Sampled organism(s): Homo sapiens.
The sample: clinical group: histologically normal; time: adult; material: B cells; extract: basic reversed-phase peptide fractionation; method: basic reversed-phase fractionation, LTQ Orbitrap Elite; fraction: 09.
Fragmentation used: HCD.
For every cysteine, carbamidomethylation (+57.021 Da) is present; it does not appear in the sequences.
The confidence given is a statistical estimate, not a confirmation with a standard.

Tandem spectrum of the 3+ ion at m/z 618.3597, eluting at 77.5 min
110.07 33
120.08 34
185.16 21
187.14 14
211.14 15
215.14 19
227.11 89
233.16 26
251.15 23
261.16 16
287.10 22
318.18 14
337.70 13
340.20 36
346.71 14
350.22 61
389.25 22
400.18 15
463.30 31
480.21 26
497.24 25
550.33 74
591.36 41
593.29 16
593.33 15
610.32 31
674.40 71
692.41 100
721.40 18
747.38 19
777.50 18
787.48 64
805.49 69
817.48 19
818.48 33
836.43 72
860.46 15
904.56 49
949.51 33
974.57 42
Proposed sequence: LVHLQTLVLN[Deamidated]GNPLLHA
Confidence: 98%
Also possible: none found
Modifications: deamidation on N10 | Elemental formula: C85H141N23O23 | Theoretical neutral mass: 1852.0571 Da | Cleavages seen: 11 of 16 | Organism: Homo sapiens | Measured neutral mass: 1852.057 Da | Order not fixed by the main ion series: L1-H3, G11-N12, P13-L14, H16-A17
Identified fragments:
110.07 33 imm H
120.08 34 ?
185.16 21 a2
187.14 14 TL-CO internal
211.14 15 PL internal
215.14 19 TL internal
227.11 89 y2
233.16 26 ?
251.15 23 HL internal
261.16 16 ?
287.10 22 N[Deamidated]GN internal
318.18 14 ?
337.70 13 b6-H2O++
340.20 36 y3
346.71 14 b6++
350.22 61 b3
389.25 22 ?
400.18 15 LN[Deamidated]GN internal
463.30 31 b4
480.21 26 ?
497.24 25 ?
550.33 74 y5
591.36 41 b5
593.29 16 ?
593.33 15 ?
610.32 31 ?
674.40 71 b6-H2O
692.41 100 b6
721.40 18 y7
747.38 19 ?
777.50 18 a7
787.48 64 b7-H2O
805.49 69 b7
817.48 19 ?
818.48 33 ?
836.43 72 y8
860.46 15 ?
904.56 49 b8
949.51 33 y9
974.57 42 ?